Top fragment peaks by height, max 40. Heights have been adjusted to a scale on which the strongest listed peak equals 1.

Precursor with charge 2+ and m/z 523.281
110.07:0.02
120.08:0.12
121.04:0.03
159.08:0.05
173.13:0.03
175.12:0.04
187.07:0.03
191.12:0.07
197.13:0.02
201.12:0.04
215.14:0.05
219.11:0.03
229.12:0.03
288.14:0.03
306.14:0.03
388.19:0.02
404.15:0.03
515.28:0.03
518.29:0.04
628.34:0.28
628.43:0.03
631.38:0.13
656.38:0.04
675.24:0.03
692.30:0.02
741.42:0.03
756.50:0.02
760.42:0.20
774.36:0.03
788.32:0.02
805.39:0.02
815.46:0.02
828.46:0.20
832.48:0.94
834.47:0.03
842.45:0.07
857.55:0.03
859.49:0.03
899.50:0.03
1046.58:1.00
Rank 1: DAVEIETLR
Est. probability: 90%
PTMs: none
Intensity explained: 13%
Taxon: Homo sapiens
Neutral mass: 1044.547 Da
Order not fixed by the main ion series: D1-A2, E6-L8
Peaks accounted for: y_1 at 175.12, y_4 at 518.29, y_5 at 631.38, y_6 at 760.42, y_7 at 859.49, b_2 at 187.07, a_2 at 159.08
Further peaks fit a co-eluting peptide: FASLPQVER (2+), giving b_2 at 219.11, b_3 at 306.14, y_5 at 628.34, y_6 at 741.42, y_7 at 828.46, y_8 at 899.50

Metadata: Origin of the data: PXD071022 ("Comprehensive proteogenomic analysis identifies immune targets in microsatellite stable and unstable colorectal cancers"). Taxon: Homo sapiens. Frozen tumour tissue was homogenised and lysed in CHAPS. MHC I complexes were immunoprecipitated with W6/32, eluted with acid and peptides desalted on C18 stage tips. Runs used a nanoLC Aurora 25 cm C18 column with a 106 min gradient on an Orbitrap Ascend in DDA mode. Recorded for this sample: material: primary tumor tissue (colon); clinical group: colorectal adenocarcinoma; extract: HLA class I peptides (W6/32 immunoprecipitation). No protease digestion was performed before the peptides were measured. Spectra were acquired on Orbitrap Ascend.